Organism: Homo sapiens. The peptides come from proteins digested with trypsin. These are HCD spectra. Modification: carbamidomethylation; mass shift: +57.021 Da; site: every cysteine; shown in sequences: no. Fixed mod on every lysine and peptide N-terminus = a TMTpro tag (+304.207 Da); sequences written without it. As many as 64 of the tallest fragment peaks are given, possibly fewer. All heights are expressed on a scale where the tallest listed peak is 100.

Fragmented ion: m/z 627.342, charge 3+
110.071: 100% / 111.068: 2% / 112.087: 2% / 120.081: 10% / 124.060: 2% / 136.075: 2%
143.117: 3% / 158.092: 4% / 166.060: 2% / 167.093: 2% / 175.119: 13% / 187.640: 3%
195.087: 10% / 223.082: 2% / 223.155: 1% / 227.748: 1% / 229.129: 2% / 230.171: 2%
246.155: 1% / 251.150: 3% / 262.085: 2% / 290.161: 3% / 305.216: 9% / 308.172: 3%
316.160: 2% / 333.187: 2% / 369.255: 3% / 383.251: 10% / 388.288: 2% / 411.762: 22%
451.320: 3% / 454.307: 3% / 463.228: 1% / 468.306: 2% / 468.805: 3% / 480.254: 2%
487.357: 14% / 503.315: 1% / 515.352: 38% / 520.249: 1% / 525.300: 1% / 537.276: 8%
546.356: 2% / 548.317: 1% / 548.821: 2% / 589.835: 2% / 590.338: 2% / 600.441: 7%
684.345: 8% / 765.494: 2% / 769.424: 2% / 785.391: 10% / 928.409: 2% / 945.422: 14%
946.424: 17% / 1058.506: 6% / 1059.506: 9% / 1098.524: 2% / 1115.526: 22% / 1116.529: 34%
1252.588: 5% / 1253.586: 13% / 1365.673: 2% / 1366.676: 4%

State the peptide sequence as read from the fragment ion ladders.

Precursor record: m/z 627.342 | charge 3+ | neutral mass 1879.004 Da.

Starting from water plus a proton (19.018), the y series reads from the C-terminus:
y1 175.119: +156.101 = R
y2 246.155: +71.036 = A
y3 333.187: +87.032 = S
y4 480.254: +147.067 = F
y5 537.276: +57.022 = G
y6 684.345: +147.069 = F
y7 785.391: +101.046 = T
y8 945.422: +160.031 = C(+57.02)
y9 1058.506: +113.084 = L/I
y10 1115.526: +57.020 = G
y11 1252.588: +137.062 = H
y12 1365.673: +113.085 = L/I
MH+ exceeds the last y ion by 514.34, corresponding to a mass that would fit L/I + P, after taking off the terminal +304.21

b series, read from the N-terminus, beginning at a proton (1.007):
b2 515.352: +514.345 = a mass that would fit L/I + P, after taking off the terminal +304.21
b4 765.494: +250.142 = a mass that would fit H + L/I

These singly charged ions give only part of the sequence: {514.345}LHGLCTFGFSAR. Leu and Ile weigh the same, so both are written L.

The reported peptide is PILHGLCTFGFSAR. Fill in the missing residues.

The gap of 514.345 is (tmtpro)-PI, calculated 514.344.
The whole peptide comes to 1879.010 Da, against 1879.004 measured.

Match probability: 99%
What each peak is: y1 = 175.119; y2 = 246.155; y3 = 333.187; y4 = 480.254; y5 = 537.276; y6 = 684.345; y7 = 785.391; y8 = 945.422; y9 = 1058.506; y10 = 1115.526; y11 = 1252.588; y12 = 1365.673; b2 = 515.352; b4 = 765.494; b4^2 = 383.251; b5^2 = 411.762; b6^2 = 468.306; b7^2 = 548.317; y1-17 = 158.092; y2-17 = 229.129; y3-17 = 316.160; y4-17 = 463.228; y5-17 = 520.249; b8-18^2 = 589.835; a2 = 487.357; a3 = 600.441; int HG-28 = 167.093; int HG = 195.087; int LH-28 = 223.155; int LH = 251.150; int CT = 262.085; int LHG = 308.172; imm H = 110.071; imm R-17 = 112.087; imm F = 120.081; cleaved tag = 305.216; b6^2 isotope = 468.805; b7^2 isotope = 548.821; b8-18^2 isotope = 590.338